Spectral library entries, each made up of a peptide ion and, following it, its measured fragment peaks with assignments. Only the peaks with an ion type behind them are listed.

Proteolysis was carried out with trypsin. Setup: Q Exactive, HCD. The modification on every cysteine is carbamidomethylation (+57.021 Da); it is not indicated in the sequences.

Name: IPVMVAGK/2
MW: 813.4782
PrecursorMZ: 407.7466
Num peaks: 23
129.10 42 y1-18
130.09 14 y1-17
147.11 22 y1
169.13 100 int. PV-28
183.15 12 a2
186.12 12 y2-18
197.13 56 int. PV
203.12 18 int. VM-28
204.14 35 y2
211.14 10 b2
231.12 20 int. VM
275.17 58 y3
302.15 6 int. MVA
328.17 30 int. PVM
330.19 8 int. VMV
351.20 51 y7(2+)
359.18 4 int. MVAG
374.24 37 y4
427.24 13 int. PVMV
498.28 9 int. PVMVA
505.28 87 y5
604.35 53 y6
701.40 42 y7
Reliability: very strong, 99%

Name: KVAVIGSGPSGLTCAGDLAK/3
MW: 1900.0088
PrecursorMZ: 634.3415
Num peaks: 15
129.10 100 y1-18
130.09 27 y1-17
147.11 41 y1
200.14 48 y2-18
218.15 25 y2
331.23 23 y3
398.28 18 b4
404.12 19 int. CAGD
503.28 34 y5
511.37 17 b5
712.44 23 b8
734.35 44 y7
835.40 72 y8
953.54 29 b11
1005.50 20 y10
Reliability: very strong, 99%

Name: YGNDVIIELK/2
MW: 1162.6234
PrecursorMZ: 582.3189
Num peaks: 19
129.10 24 y1-18
130.09 12 y1-17
136.08 100 immonium Y
147.11 19 y1
193.10 6 a2
221.09 11 b2
227.17 7 int. II
230.08 6 int. ND
243.13 9 int. IE
260.20 15 y2
329.14 8 int. NDV
356.22 9 int. IIE
371.23 13 y3-18
389.24 10 y3
502.32 15 y4
615.41 12 y5
714.47 6 y6
943.53 5 y8
1000.57 12 y9
Reliability: very strong, 99%

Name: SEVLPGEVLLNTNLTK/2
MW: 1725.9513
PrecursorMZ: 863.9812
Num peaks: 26
129.10 7 y1-18
130.09 5 y1-17
147.11 4 y1
155.08 11 int. PG
189.09 20 a2
217.08 100 b2
248.16 5 y2
284.12 17 int. PGE
286.14 4 int. GEV
288.15 3 a3
316.15 65 b3
383.19 16 int. PGEV
429.23 4 b4
475.29 4 y4
496.28 10 int. PGEVL
576.34 5 y5
609.36 7 int. PGEVLL
649.87 9 y12(2+)
690.38 15 y6
706.41 3 y13(2+)
803.47 16 y7
916.55 16 y8
1015.62 9 y9
1201.68 9 y11
1281.71 7 y12-17
1298.73 56 y12
Reliability: very strong, 99%